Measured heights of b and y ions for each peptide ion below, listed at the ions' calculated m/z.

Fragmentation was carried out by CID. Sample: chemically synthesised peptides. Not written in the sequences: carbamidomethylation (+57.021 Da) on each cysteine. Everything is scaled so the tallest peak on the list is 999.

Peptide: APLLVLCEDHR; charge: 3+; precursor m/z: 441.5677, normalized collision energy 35
  156.593=15 <y2^2+>
  169.097=69 <b2>
  175.119=8 <y1>
  214.106=8 <y3^2+>
  278.627=2 <y4^2+>
  282.181=42 <b3>
  312.178=30 <y2>
  358.643=29 <y5^2+>
  395.265=48 <b4>
  415.185=1 <y6^2+>
  427.205=20 <y3>
  464.719=295 <y7^2+>
  494.334=31 <b5>
  521.261=271 <y8^2+>
  556.247=33 <y4>
  574.792=4 <b10^2+>
  577.803=999 <y9^2+>
  607.418=17 <b6>
  626.329=222 <y10^2+>
  716.278=36 <y5>
  767.448=4 <b7>
  829.362=19 <y6>
  896.491=2 <b8>
  928.431=6 <y7>
  1011.518=5 <b9>
  1041.515=1 <y8>

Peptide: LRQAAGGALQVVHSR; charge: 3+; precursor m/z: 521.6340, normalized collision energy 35
  175.119=28 <y1>
  200.109=53 <y3^2+>
  235.148=8 <b4^2+>
  249.643=53 <y4^2+>
  262.151=106 <y2>
  270.192=19 <b2>
  299.177=53 <y5^2+>
  327.688=12 <b7^2+>
  363.206=136 <y6^2+>
  398.251=22 <b3>
  399.210=316 <y3>
  419.748=185 <y7^2+>
  455.267=58 <y8^2+>
  469.288=62 <b4>
  483.778=175 <y9^2+>
  498.278=663 <y4>
  512.288=136 <y10^2+>
  533.312=92 <b11^2+>
  540.325=46 <b5>
  547.807=14 <y11^2+>
  582.846=18 <b12^2+>
  583.325=31 <y12^2+>
  597.347=610 <y5>
  647.355=36 <y13^2+>
  651.375=145 <b13^2+>
  654.368=89 <b7>
  694.891=38 <b14^2+>
  725.405=999 <y6>
  838.489=234 <y7>
  909.526=4 <y8>
  966.548=108 <y9>
  1023.569=5 <y10>
  1065.616=37 <b11>
  1094.607=1 <y11>
  1164.685=24 <b12>
  1165.644=16 <y12>

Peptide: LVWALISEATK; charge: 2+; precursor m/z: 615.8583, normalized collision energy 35
  213.160=98 <b2>
  248.160=55 <y2>
  268.140=2 <y5^2+>
  319.198=104 <y3>
  324.682=1 <y6^2+>
  381.224=6 <y7^2+>
  399.239=84 <b3>
  448.240=869 <y4>
  470.276=219 <b4>
  509.782=999 <y9^2+>
  535.272=683 <y5>
  559.316=29 <y10^2+>
  583.360=410 <b5>
  648.356=500 <y6>
  696.444=512 <b6>
  761.440=337 <y7>
  783.476=748 <b7>
  832.477=248 <y8>
  912.519=126 <b8>
  983.556=103 <b9>
  1018.557=649 <y9>
  1084.604=97 <b10>
  1117.625=9 <y10>

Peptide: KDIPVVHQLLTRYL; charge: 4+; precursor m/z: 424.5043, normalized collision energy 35
  132.102=23 <y1>
  179.110=3 <b3^2+>
  226.137=9 <y3^2+>
  227.637=43 <b4^2+>
  244.129=14 <b2>
  276.661=92 <y4^2+>
  277.171=92 <b5^2+>
  295.165=34 <y2>
  306.512=12 <b8^3+>
  326.705=31 <b6^2+>
  333.203=21 <y5^2+>
  344.206=34 <b9^3+>
  348.538=5 <y8^3+>
  357.213=125 <b3>
  381.901=227 <b10^3+>
  395.235=35 <b7^2+>
  414.584=5 <y10^3+>
  446.935=59 <y11^3+>
  451.266=63 <y3>
  453.774=12 <y7^2+>
  454.266=316 <b4>
  459.264=85 <b8^2+>
  467.617=29 <b12^3+>
  515.806=999 <b9^2+>
  521.972=193 <b13^3+>
  522.303=193 <y8^2+>
  522.972=46 <y13^3+>
  552.314=654 <y4>
  553.334=260 <b5>
  571.838=409 <y9^2+>
  572.348=394 <b10^2+>
  621.372=41 <y10^2+>
  652.403=15 <b6>
  665.398=28 <y5>
  700.922=4 <b12^2+>
  778.482=2 <y6>
  782.454=1 <b13^2+>
  783.954=1 <y13^2+>
  789.462=1 <b7>
  906.541=2 <y7>

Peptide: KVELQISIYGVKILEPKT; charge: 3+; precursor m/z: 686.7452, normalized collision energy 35
  228.171=13 <b2>
  248.160=22 <y2>
  294.174=4 <y5^2+>
  299.682=3 <b5^2+>
  345.213=295 <y3>
  356.224=17 <b6^2+>
  357.213=25 <b3>
  399.740=14 <b7^2+>
  414.763=12 <y7^2+>
  456.282=89 <b8^2+>
  464.297=7 <y8^2+>
  470.297=38 <b4>
  474.256=41 <y4>
  492.808=23 <y9^2+>
  566.324=18 <b10^2+>
  574.340=50 <y10^2+>
  587.340=46 <y5>
  598.356=51 <b5>
  615.858=15 <b11^2+>
  630.882=35 <y11^2+>
  674.398=133 <y12^2+>
  700.424=64 <y6>
  711.440=111 <b6>
  730.940=58 <y13^2+>
  736.448=176 <b13^2+>
  792.990=332 <b14^2+>
  794.969=87 <y14^2+>
  798.472=74 <b7>
  828.519=82 <y7>
  851.511=113 <y15^2+>
  857.511=999 <b15^2+>
  906.037=110 <b16^2+>
  911.556=193 <b8>
  916.032=440 <y16^2+>
  927.587=24 <y8>
  965.567=504 <y17^2+>
  970.085=113 <b17^2+>
  984.609=71 <y9>
  1074.619=96 <b9>
  1131.641=47 <b10>
  1147.672=58 <y10>
  1230.709=225 <b11>
  1260.756=12 <y11>
  1347.788=18 <y12>
  1358.804=19 <b12>
  1460.872=2 <y13>
  1471.888=4 <b13>
  1584.972=1 <b14>
  1588.931=2 <y14>
  1714.015=3 <b15>

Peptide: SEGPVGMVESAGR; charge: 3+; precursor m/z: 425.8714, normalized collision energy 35
  152.092=6 <y3^2+>
  175.119=52 <y1>
  217.082=522 <b2>
  232.140=96 <y2>
  260.130=72 <y5^2+>
  274.103=87 <b3>
  303.178=57 <y3>
  309.664=210 <y6^2+>
  371.156=59 <b4>
  390.210=242 <y4>
  403.695=231 <y8^2+>
  453.229=294 <y9^2+>
  470.225=223 <b5>
  519.252=641 <y5>
  527.246=302 <b6>
  530.266=999 <y11^2+>
  594.788=40 <y12^2+>
  618.321=199 <y6>
  658.286=877 <b7>
  749.361=10 <y7>
  757.355=114 <b8>
  806.383=14 <y8>
  886.398=11 <b9>
  905.451=19 <y9>
  973.430=1 <b10>

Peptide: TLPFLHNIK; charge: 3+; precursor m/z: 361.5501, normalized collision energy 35
  147.113=11 <y1>
  215.139=131 <b2>
  256.153=1 <y4^2+>
  260.197=6 <y2>
  312.192=4 <b3>
  355.205=12 <b6^2+>
  374.240=2 <y3>
  386.229=2 <y6^2+>
  434.756=999 <y7^2+>
  459.260=2 <b4>
  468.769=4 <b8^2+>
  491.298=17 <y8^2+>
  511.299=2 <y4>
  572.344=1 <b5>
  624.383=4 <y5>
  771.451=1 <y6>

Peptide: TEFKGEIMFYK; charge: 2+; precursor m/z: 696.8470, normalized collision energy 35
  231.098=112 <b2>
  310.176=85 <y2>
  351.188=1 <y5^2+>
  378.166=63 <b3>
  403.208=3 <b7^2+>
  444.220=9 <y7^2+>
  457.245=98 <y3>
  468.728=4 <b8^2+>
  506.261=24 <b4>
  508.268=78 <y8^2+>
  542.263=8 <b9^2+>
  563.282=20 <b5>
  581.802=999 <y9^2+>
  588.285=99 <y4>
  623.794=14 <b10^2+>
  646.323=19 <y10^2+>
  692.325=1 <b6>
  701.369=32 <y5>
  805.409=58 <b7>
  830.412=56 <y6>
  887.433=823 <y7>
  936.450=65 <b8>
  1015.528=191 <y8>
  1083.518=104 <b9>
  1162.597=155 <y9>
  1246.581=72 <b10>
  1291.639=2 <y10>

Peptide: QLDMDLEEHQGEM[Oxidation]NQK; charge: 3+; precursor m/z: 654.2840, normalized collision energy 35
  195.111=1 <y3^2+>
  242.150=18 <b2>
  275.171=7 <y2>
  333.150=2 <y5^2+>
  357.177=11 <b3>
  389.214=18 <y3>
  425.690=37 <y7^2+>
  488.217=10 <b4>
  494.219=163 <y8^2+>
  536.250=88 <y4>
  556.240=28 <b9^2+>
  558.741=411 <y9^2+>
  603.244=16 <b5>
  620.269=10 <b10^2+>
  623.262=547 <y10^2+>
  648.780=417 <b11^2+>
  665.292=25 <y5>
  679.804=730 <y11^2+>
  716.328=5 <b6>
  722.314=154 <y6>
  737.317=999 <y12^2+>
  786.819=10 <b13^2+>
  802.838=285 <y13^2+>
  843.840=11 <b14^2+>
  845.371=8 <b7>
  850.372=69 <y7>
  860.351=771 <y14^2+>
  907.870=43 <b15^2+>
  916.893=34 <y15^2+>
  974.414=3 <b8>
  987.431=13 <y8>
  1111.472=2 <b9>
  1116.474=4 <y9>
  1245.516=1 <y10>
  1473.627=1 <y12>

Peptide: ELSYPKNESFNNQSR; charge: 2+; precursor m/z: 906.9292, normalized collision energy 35
  262.151=6 <y2>
  330.166=21 <b3>
  390.210=19 <y3>
  426.702=4 <y7^2+>
  481.235=1 <b8^2+>
  491.223=2 <y8^2+>
  493.229=7 <b4>
  504.252=45 <y4>
  590.282=6 <b5>
  598.285=4 <b10^2+>
  612.292=82 <y10^2+>
  618.295=83 <y5>
  655.307=1 <b11^2+>
  660.818=999 <y11^2+>
  712.328=4 <b12^2+>
  718.377=7 <b6>
  742.350=175 <y12^2+>
  765.364=87 <y6>
  785.866=279 <y13^2+>
  832.420=26 <b7>
  842.408=233 <y14^2+>
  852.396=316 <y7>
  961.463=47 <b8>
  981.438=217 <y8>
  1048.495=14 <b9>
  1095.481=445 <y9>
  1195.563=10 <b10>
  1223.576=99 <y10>
  1309.606=8 <b11>
  1320.629=801 <y11>
  1423.649=11 <b12>
  1483.692=23 <y12>
  1551.707=7 <b13>
  1570.724=22 <y13>
  1638.740=9 <b14>